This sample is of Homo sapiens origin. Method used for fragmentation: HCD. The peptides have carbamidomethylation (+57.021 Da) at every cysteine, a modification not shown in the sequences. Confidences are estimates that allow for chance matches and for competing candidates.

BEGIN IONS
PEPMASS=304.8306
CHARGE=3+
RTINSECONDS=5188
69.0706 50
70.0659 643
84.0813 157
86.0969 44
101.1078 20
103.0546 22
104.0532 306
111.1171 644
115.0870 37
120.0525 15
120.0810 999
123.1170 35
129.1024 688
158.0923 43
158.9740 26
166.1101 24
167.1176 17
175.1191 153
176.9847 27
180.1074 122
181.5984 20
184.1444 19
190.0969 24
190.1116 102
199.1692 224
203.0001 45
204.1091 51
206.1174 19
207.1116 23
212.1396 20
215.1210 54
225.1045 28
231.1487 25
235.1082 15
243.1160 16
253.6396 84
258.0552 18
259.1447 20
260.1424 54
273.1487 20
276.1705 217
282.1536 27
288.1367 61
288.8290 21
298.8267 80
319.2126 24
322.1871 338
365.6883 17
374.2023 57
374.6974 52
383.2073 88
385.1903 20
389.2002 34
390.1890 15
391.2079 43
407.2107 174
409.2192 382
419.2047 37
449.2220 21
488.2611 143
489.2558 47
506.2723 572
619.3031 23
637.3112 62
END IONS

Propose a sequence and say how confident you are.
FKMPSFR
Est. probability: 99%

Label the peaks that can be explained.
m/z 70.0659: P immonium
m/z 84.0813: K-17 immonium
m/z 101.1078: K immonium
m/z 104.0532: M immonium
m/z 120.0810: F immonium
m/z 158.0923: y(1)-17
m/z 175.1191: y(1)
m/z 204.1091: b(3)(2+)
m/z 207.1116: internal-SF-28
m/z 235.1082: internal-SF
m/z 253.6396: y(4)(2+)
m/z 259.1447: b(2)-17
m/z 260.1424: internal-KM
m/z 276.1705: b(2)
m/z 298.8267: prec-18(3+)
m/z 322.1871: y(2)
m/z 374.2023: y(6)-18(2+)
m/z 374.6974: y(6)-17(2+)
m/z 383.2073: y(6)(2+)
m/z 389.2002: b(3)-18
m/z 391.2079: y(3)-18
m/z 407.2107: b(3)
m/z 409.2192: y(3)
m/z 488.2611: y(4)-18
m/z 506.2723: y(4)
m/z 619.3031: y(5)-18
m/z 637.3112: y(5)

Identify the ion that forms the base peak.
The peak at m/z 120.0810 is the ion F immonium, which here means the immonium ion of phenylalanine.

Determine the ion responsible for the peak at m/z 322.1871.
m/z 322.1871 = y(2); the last 2 residues (FR), charge 1+.

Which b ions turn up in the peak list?
b2 and b3.

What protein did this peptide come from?
Protein AHNAK2 (AHNAK2, Q8IVF2), residues 2653 to 2659.